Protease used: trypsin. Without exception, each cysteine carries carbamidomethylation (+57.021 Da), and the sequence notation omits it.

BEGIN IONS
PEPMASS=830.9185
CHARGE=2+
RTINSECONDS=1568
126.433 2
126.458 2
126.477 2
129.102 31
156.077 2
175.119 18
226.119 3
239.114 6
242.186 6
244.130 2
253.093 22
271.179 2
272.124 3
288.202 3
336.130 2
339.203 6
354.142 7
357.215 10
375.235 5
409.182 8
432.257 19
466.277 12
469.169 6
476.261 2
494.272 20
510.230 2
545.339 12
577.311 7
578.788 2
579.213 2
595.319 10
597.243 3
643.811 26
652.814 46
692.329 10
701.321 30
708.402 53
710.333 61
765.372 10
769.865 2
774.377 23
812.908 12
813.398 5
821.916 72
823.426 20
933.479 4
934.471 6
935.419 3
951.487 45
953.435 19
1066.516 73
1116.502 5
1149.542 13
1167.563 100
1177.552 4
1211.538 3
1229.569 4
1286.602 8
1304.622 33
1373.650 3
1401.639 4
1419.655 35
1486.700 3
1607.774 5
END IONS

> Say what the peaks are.
* 175.119 = y1 +R
* 288.202 = y2 +L
* 375.235 = y3 +S
* 432.257 = y4 +G
* 545.339 = y5 +L
* 708.402 = y6 +Y
* 823.426 = y7 +D
* 951.487 = y8 +Q
* 1066.516 = y9 +D
* 1167.563 = y10 +T
* 1304.622 = y11 +H
* 652.814 = y11 2+
* 1419.655 = y12 +D
* 774.377 = y13 2+ +K
* 242.186 = b2 +LK
* 357.215 = b3 +D
* 494.272 = b4 +H
* 595.319 = b5 +T
* 953.435 = b8 +DQD
* 1116.502 = b9 +Y
* 1229.569 = b10 +L
* 1286.602 = b11 +G
* 643.811 = b11 2+
* 1373.650 = b12 +S
* 1486.700 = b13 +L
* 271.179 = y2-NH3
* 933.479 = y8-H2O
* 934.471 = y8-NH3
* 1149.542 = y10-H2O
* 1401.639 = y12-H2O
* 701.321 = y12-H2O 2+
* 765.372 = y13-H2O 2+
* 339.203 = b3-H2O
* 476.261 = b4-H2O
* 577.311 = b5-H2O
* 692.329 = b6-H2O
* 935.419 = b8-H2O
* 466.277 = a4
* 821.916 = precursor-H2O 2+
* 239.114 = internal HT
* 244.130 = internal KD
* 253.093 = internal DH
* 336.130 = internal DHT-H2O
* 354.142 = internal DHT
* 469.169 = internal DHTD

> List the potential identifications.
LKDHTDQDYLGSLR - 99%

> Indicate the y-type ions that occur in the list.
y1, y2, y3, y4, y5, y6, y7, y8, y9, y10, y11, y12 and y13.

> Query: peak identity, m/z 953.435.
m/z 953.435 is b8: the first 8 residues (LKDHTDQD), charge 1+.

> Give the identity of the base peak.
m/z 1167.563 is labelled y10, which refers to the last 10 residues (TDQDYLGSLR), charge 1+.